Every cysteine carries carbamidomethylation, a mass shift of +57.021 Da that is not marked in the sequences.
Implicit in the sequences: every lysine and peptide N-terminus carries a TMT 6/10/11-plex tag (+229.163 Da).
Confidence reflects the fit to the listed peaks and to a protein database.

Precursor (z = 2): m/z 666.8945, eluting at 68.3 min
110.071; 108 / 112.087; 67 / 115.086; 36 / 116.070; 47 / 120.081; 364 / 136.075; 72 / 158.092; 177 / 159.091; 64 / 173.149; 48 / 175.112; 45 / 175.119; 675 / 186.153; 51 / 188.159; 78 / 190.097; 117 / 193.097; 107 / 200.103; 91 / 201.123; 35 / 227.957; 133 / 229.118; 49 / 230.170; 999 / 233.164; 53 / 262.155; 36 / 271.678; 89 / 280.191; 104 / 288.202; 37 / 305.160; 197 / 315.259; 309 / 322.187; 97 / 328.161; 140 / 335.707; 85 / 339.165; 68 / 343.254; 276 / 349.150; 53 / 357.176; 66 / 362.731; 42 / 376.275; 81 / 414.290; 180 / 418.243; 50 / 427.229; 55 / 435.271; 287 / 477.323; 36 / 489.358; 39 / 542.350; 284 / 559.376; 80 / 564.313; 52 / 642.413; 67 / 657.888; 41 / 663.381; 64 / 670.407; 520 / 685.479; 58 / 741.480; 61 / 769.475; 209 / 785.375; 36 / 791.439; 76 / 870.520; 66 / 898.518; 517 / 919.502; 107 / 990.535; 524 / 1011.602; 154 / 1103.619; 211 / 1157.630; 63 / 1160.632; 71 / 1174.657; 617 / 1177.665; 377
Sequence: IAQQVELFR (prob. 0.99)
Modifications: only the fixed ones
Calculated monoisotopic mass: 1331.7764 Da
Precursor mass error: -1.5 ppm
Intensity explained: 69%
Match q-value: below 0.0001
Precursor neutral mass: 1331.774 Da
Residues whose order the peaks leave open: none
Ions assigned: 112.087 (immonium R-NH3), 120.081 (immonium F), 158.092 (y1-NH3+), 175.119 (y1+), 200.103 (int AQ), 201.123 (int VE-CO), 229.118 (int VE), 230.170 (tag ion), 305.160 (y2-NH3+), 315.259 (a1+), 322.187 (y2+), 328.161 (int AQQ), 339.165 (int QVE-H2O), 343.254 (b1+), 357.176 (int QVE), 414.290 (b2+), 418.243 (y3-NH3+), 427.229 (int AQQV), 435.271 (y3+), 542.350 (b3+), 564.313 (y4+), 642.413 (a4+), 657.888 (precursor-H2O++), 663.381 (y5+), 670.407 (b4+), 741.480 (a5+), 769.475 (b5+), 791.439 (y6+), 870.520 (a6+), 898.518 (b6+), 919.502 (y7+), 990.535 (y8+), 1011.602 (b7+)

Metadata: Organism: Drosophila melanogaster. Experimental condition: material: embryos; time: 18-24 h after egg laying; extract: anti-HA immunoprecipitation; mixed conditions: BRWD3-HA IP and Oregon-R control IP, 3 replicates each. Digestion: trypsin. The measurements used Orbitrap Fusion as the mass spectrometer and HCD for fragmentation.